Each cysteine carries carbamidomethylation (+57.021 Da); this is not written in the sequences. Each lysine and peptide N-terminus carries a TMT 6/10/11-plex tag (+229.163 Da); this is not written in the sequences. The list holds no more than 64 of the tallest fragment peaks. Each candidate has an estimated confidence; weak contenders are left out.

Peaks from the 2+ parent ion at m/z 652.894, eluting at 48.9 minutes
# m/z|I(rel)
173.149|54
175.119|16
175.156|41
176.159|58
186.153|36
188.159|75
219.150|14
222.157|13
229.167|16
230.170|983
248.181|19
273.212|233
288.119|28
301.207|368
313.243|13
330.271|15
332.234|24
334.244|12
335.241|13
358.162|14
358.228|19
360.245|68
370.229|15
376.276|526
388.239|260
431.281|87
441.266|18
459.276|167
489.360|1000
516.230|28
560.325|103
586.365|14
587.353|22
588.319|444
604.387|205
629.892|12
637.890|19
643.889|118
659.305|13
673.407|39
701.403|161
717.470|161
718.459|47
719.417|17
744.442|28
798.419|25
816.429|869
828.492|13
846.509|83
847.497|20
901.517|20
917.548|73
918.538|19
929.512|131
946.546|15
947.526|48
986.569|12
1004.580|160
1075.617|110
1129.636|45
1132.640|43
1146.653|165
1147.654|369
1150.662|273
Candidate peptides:
1. ASAELDIK: 0.99
Monoisotopic mass: 1303.7753 Da | Cleavages seen: 7 of 7 | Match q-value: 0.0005 | Species: Mus musculus | Measured neutral mass: 1303.773 Da
Peak annotations: y2 (489.360) | intact tag (230.170) | b6 (816.429) | y1 (376.276) | b4 (588.319) | b1 (301.207) | b2 (388.239) | a1 (273.212) | y3 (604.387) | b3 (459.276) | b5 (701.403) | y4 (717.470) | y7 (1004.580) | b7 (929.512) | p-H2O 2+ (643.889) | a4 (560.325) | a3 (431.281) | y5 (846.509) | y6 (917.548) | a2 (360.245) | a5 (673.407) | int(SAE) (288.119) | b6-H2O (798.419) | a7 (901.517) | b3-H2O (441.266) | b2-H2O (370.229) | int(ELD) (358.162) | y7-H2O (986.569)

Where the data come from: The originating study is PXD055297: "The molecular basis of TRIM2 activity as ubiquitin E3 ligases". Species in the dataset: Homo sapiens and Mus musculus. Recorded for this sample: method: TMT isobaric labelling, high pH reversed-phase fractionation, nanoLC-MS/MS DDA; fraction: fraction 10. Proteolytic enzyme: trypsin. Fragmentation mode: HCD.